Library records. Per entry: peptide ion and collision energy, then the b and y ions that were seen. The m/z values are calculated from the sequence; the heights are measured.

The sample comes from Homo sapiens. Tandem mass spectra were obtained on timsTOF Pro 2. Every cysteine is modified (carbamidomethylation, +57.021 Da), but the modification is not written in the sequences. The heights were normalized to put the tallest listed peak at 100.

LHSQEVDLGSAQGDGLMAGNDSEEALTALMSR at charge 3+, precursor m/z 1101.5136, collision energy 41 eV
mz[393.191] = 32 y3+ | mz[466.241] = 58 b4+ | mz[560.787] = 77 y10++
mz[569.280] = 82 b11++ | mz[577.313] = 29 y5+ | mz[678.360] = 49 y6+
mz[694.352] = 35 b6+ | mz[719.334] = 100 b14++ | mz[747.349] = 12 y14++
mz[747.845] = 68 b15++ | mz[782.867] = 55 y15++ | mz[791.444] = 44 y7+
mz[804.387] = 73 b16++ | mz[809.379] = 63 b7+ | mz[862.482] = 24 y8+
mz[905.425] = 61 b18++ | mz[922.463] = 37 b8+ | mz[933.936] = 71 b19++
mz[979.484] = 20 b9+ | mz[991.524] = 26 y9+ | mz[1048.471] = 51 b21++
mz[1083.494] = 88 y21++ | mz[1137.553] = 14 b11+ | mz[1156.508] = 65 b23++
mz[1207.599] = 27 y11+ | mz[1221.030] = 30 b24++ | mz[1265.612] = 65 b12+
mz[1313.090] = 52 b26++ | mz[1322.626] = 12 y12+ | mz[1354.629] = 57 y27++
mz[1399.133] = 47 b28++ | mz[1493.690] = 29 y14+ | mz[1494.682] = 37 b15+

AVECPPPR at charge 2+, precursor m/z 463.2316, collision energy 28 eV
mz[369.224] = 76 y3+ | mz[466.277] = 100 y4+ | mz[626.308] = 36 y5+
mz[755.350] = 64 y6+ | mz[854.419] = 37 y7+

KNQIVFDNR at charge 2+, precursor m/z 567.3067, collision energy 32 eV
mz[289.162] = 78 y2+ | mz[371.204] = 83 b3+ | mz[551.257] = 75 y4+
mz[650.326] = 79 y5+ | mz[763.410] = 100 y6+ | mz[845.452] = 60 b7+
mz[891.468] = 60 y7+ | mz[1005.511] = 51 y8+

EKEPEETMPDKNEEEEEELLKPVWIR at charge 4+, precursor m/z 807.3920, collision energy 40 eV
mz[258.145] = 62 b2+ | mz[387.187] = 43 b3+ | mz[474.282] = 33 y3+
mz[484.240] = 32 b4+ | mz[512.837] = 46 y8++ | mz[573.351] = 44 y4+
mz[577.358] = 44 y9++ | mz[613.283] = 56 b5+ | mz[641.880] = 50 y10++
mz[670.404] = 100 y5+ | mz[770.922] = 52 y12++ | mz[798.498] = 21 y6+
mz[843.373] = 48 b7+ | mz[911.583] = 30 y7+ | mz[956.986] = 37 y15++
mz[972.904] = 28 b16++ | mz[974.414] = 51 b8+ | mz[1037.426] = 43 b17++
mz[1101.947] = 39 b18++ | mz[1127.073] = 40 y18++ | mz[1153.709] = 69 y9+
mz[1158.489] = 45 b19++ | mz[1192.594] = 27 y19++ | mz[1215.031] = 46 b20++
mz[1411.794] = 66 y11+

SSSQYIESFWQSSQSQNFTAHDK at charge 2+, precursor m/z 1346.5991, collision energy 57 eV
mz[553.225] = 92 b5+ | mz[571.283] = 99 y5+ | mz[666.309] = 44 b6+
mz[718.352] = 77 y6+ | mz[795.352] = 78 b7+ | mz[832.395] = 9 y7+
mz[882.384] = 60 b8+ | mz[960.453] = 69 y8+ | mz[1029.452] = 42 b9+
mz[1047.485] = 100 y9+ | mz[1215.532] = 8 b10+ | mz[1262.576] = 24 y11+
mz[1349.608] = 40 y12+ | mz[1663.746] = 58 y14+

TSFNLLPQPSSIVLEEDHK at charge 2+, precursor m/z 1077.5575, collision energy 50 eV
mz[450.198] = 66 b4+ | mz[528.241] = 30 y4+ | mz[563.282] = 71 b5+
mz[657.284] = 30 y5+ | mz[676.366] = 100 b6+ | mz[770.368] = 32 y6+
mz[773.419] = 33 b7+ | mz[869.436] = 23 y7+ | mz[1069.552] = 26 y9+
mz[1253.637] = 72 y11+ | mz[1478.749] = 12 y13+

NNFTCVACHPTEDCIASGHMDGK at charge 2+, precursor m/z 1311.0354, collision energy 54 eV
mz[450.202] = 100 y4+ | mz[587.261] = 83 y5+ | mz[802.351] = 66 y8+
mz[967.376] = 38 b8+ | mz[1517.636] = 40 y14+

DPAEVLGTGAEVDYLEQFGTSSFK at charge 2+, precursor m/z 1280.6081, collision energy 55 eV
mz[413.167] = 51 b4+ | mz[512.235] = 100 b5+ | mz[773.383] = 56 y7+
mz[783.388] = 35 b8+ | mz[1306.631] = 50 y11+

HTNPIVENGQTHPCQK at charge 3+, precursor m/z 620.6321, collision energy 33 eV
mz[275.171] = 45 y2+ | mz[353.157] = 23 b3+ | mz[435.202] = 42 y3+
mz[450.210] = 79 b4+ | mz[478.224] = 75 y8++ | mz[532.255] = 75 y4+
mz[535.246] = 48 y9++ | mz[563.294] = 58 b5+ | mz[596.291] = 67 b11++
mz[599.767] = 51 y10++ | mz[649.301] = 56 y11++ | mz[662.362] = 95 b6+
mz[664.821] = 100 b12++ | mz[669.314] = 27 y5+ | mz[705.843] = 54 y12++
mz[754.370] = 53 y13++ | mz[770.361] = 22 y6+ | mz[791.405] = 63 b7+
mz[811.391] = 51 y14++ | mz[955.441] = 33 y8+ | mz[962.469] = 34 b9+
mz[1191.575] = 37 b11+ | mz[1198.527] = 36 y10+ | mz[1297.595] = 25 y11+